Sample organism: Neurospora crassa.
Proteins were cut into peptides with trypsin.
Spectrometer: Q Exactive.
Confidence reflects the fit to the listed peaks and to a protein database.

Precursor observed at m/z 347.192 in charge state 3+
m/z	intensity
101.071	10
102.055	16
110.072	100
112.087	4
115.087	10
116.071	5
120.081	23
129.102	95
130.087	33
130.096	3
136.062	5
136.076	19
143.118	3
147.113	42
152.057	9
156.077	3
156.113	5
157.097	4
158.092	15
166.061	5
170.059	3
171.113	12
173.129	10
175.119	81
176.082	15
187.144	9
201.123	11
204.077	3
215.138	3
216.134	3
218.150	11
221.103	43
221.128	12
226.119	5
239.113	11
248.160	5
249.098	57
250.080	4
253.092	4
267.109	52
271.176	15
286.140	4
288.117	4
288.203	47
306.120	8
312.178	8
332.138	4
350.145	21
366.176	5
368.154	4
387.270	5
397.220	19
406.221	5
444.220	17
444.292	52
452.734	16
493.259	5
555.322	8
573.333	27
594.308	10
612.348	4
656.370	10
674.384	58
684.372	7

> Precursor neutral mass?
Result 1038.554 Da; calc: (m/z − 1.00728) × 3.

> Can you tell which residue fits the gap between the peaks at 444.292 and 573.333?
The residue matching the gap of 129.041 is glutamate (E), residue mass 129.043.

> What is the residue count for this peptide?
Peptide length = 9 residues.

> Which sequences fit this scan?
VEHTEGVLR - good

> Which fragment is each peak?
102.055 (Imm-E) | 110.072 (Imm-H) | 112.087 (Imm-R-NH3) | 129.102 (int(GV-CO)) | 157.097 (int(GV)) | 158.092 (y1-NH3) | 175.119 (y1) | 201.123 (a2) | 221.103 (int(HT-H2O)) | 239.113 (int(HT)) | 249.098 (int(EH-H2O)) | 267.109 (int(EH)) | 271.176 (y2-NH3) | 286.140 (int(EGV)) | 288.117 (int(TEG)) | 288.203 (y2) | 350.145 (int(EHT-H2O)) | 366.176 (b3) | 368.154 (int(EHT)) | 387.270 (y3) | 397.220 (y7-H2O 2+) | 406.221 (y7 2+) | 444.292 (y4) | 555.322 (y5-H2O) | 573.333 (y5) | 656.370 (y6-H2O) | 674.384 (y6)

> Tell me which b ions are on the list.
b3.

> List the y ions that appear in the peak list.
y1, y2, y3, y4, y5, y6 and y7.